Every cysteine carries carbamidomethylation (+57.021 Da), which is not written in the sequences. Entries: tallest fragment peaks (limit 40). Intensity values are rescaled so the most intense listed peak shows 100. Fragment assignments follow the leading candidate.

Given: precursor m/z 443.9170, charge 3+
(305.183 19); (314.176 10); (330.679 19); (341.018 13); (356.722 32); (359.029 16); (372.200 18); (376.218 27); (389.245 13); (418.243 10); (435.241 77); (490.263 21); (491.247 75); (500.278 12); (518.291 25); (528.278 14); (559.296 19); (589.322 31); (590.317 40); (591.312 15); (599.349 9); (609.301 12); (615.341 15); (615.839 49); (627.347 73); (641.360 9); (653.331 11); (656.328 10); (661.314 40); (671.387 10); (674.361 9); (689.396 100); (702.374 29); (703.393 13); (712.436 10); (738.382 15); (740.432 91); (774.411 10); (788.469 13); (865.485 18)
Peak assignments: y3 +ASK (305.183), y4 +A (376.218), y5 +N[+0.9840] (491.247), y6 +V (590.317), y7 +L (703.393), y10^2+ +REE (559.296), y11^2+ +L (615.839), b5 (627.347), b5^2+ (314.176), b6 +L (740.432), a5 (599.349), a6 (712.436), LREE internal (528.278)
Putative peptide: VLREELVN[+0.9840]AASK
Probability: 98%
Next best: none found
Mods: deamidation on N8
Calculated monoisotopic mass: 1328.7300 Da
Precursor mass error: -0.6 ppm
Share of listed intensity explained: 43%
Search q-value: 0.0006
Protein: Molybdopterin oxidoreductase, iron-sulfur binding subunit (MXAN_6079, Q1CZF9)
Position in protein: 204-215
Stretches of unproven order: R3-E5, A10-K12

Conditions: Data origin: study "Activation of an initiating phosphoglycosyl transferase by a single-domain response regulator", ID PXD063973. The sample derives from Myxococcus xanthus DK 1622. The study asks how the phosphorylated single-domain response regulator EpsW activates exopolysaccharide biosynthesis in Myxococcus xanthus. It compares whole-cell proteomes of an epsW deletion mutant and wild type, and uses MiniTurbo proximity labelling (mTurbo-EpsW versus an sfGFP-mTurbo control) in wild type, difE and difD difG mutant backgrounds to find EpsW interaction partners. The sample: strain: DK1622 background; material: cells. Proteins were subjected to digestion with trypsin. Run on Orbitrap Exploris 480, fragmented with HCD.